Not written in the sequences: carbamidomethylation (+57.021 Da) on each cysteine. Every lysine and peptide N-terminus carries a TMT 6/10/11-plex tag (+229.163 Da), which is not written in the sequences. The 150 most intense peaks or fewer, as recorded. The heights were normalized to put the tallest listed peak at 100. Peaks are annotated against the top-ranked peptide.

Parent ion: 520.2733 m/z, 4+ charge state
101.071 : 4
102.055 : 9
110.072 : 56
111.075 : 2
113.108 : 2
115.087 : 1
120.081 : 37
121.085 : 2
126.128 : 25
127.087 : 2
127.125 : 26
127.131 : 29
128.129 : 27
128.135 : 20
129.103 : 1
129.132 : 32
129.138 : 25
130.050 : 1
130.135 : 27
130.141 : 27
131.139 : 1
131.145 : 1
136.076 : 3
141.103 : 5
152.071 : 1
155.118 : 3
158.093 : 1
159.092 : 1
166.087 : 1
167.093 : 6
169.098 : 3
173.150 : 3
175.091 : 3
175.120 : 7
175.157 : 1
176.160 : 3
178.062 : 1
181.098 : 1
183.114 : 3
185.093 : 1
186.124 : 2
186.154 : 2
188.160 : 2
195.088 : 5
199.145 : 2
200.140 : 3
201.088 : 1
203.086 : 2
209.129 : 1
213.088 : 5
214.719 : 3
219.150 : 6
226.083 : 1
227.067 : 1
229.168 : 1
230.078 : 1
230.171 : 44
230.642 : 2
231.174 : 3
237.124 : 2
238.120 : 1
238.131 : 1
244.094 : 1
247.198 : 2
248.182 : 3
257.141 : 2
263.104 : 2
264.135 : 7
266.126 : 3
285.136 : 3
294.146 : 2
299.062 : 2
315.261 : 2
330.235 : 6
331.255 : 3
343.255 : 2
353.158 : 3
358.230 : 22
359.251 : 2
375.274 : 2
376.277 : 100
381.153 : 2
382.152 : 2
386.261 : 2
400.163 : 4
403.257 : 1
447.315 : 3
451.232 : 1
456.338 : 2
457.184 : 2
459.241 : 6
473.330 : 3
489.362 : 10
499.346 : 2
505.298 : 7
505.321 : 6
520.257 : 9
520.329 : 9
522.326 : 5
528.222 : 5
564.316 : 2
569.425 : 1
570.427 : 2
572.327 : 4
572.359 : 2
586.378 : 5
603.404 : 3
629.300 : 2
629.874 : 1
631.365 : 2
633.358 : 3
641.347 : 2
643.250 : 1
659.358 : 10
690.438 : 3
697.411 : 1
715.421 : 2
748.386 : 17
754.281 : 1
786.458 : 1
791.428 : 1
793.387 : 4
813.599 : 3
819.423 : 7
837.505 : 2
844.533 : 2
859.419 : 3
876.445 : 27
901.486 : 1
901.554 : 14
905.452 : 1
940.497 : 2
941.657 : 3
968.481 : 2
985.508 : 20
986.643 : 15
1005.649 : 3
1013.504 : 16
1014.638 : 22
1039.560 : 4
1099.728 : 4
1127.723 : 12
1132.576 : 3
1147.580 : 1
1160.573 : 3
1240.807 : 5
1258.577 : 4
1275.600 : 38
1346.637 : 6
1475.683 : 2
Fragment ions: y1 = 376.277; y2 = 489.362; y3 = 603.404; b1 = 358.230; b2 = 505.298; b3 = 633.358; b4 = 748.386; b5 = 819.423; b6 = 876.445; b7 = 1013.504; b8 = 1160.573; b9 = 1275.600; b10 = 1346.637; b11 = 1475.683; y1-NH3 = 359.251; y3-NH3 = 586.378; y4-NH3 = 715.421; y5-NH3 = 786.458; y6-NH3 = 901.486; b6-NH3 = 859.419; b9-NH3 = 1258.577; b9-H2O++ = 629.300; a1 = 330.235; a5 = 791.428; a7 = 985.508; a8 = 1132.576; GH-CO internal = 167.093; GH internal = 195.088; AE internal = 201.088; QD internal = 244.094; HF-CO internal = 257.141; FD internal = 263.104; AGH internal = 266.126; HF internal = 285.136; DAGH internal = 381.153; HFD internal = 400.163; GHFD internal = 457.184; immonium Q = 101.071; immonium E = 102.055; immonium H = 110.072; immonium F = 120.081; tag ion = 230.171; tag reporter = 126.128; tag reporter = 127.125; tag reporter = 127.131; tag reporter = 128.129; tag reporter = 128.135; tag reporter = 129.132; tag reporter = 129.138; tag reporter = 130.135; tag reporter = 130.141; tag reporter = 131.139; tag reporter = 131.145; immonium H M+1 = 111.075; immonium F M+1 = 121.085; tag ion M+1 = 231.174
Assignment: QFQDAGHFDAENIK (secure)
Theoretical neutral mass: 2077.0634 Da | Protein: Spectrin alpha chain, non-erythrocytic 1 (SPTAN1, Q13813) | Location: 743-756 | Observed mass: 2077.064 Da | Stretches of unproven order: none

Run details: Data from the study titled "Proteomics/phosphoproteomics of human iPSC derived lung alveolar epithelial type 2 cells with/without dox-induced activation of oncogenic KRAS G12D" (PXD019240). The sample comes from Homo sapiens. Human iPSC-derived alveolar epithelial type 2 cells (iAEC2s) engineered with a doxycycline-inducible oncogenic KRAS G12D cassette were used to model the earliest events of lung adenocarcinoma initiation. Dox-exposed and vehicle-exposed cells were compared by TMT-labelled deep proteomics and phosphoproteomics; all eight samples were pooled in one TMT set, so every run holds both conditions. Sample conditions: strain: iPSC line with NKX2-1 GFP and SFTPC tdTomato reporters; material: iPSC-derived alveolar epithelial type 2 cells; genotype: doxycycline-inducible KRAS G12D in AAVS1; extract: whole proteome; tmt mix: doxycycline vs vehicle. Protease for the digest: trypsin. Spectra were acquired on Q Exactive HF-X. The software merged each recognised isotope cluster into one peak at charge 1.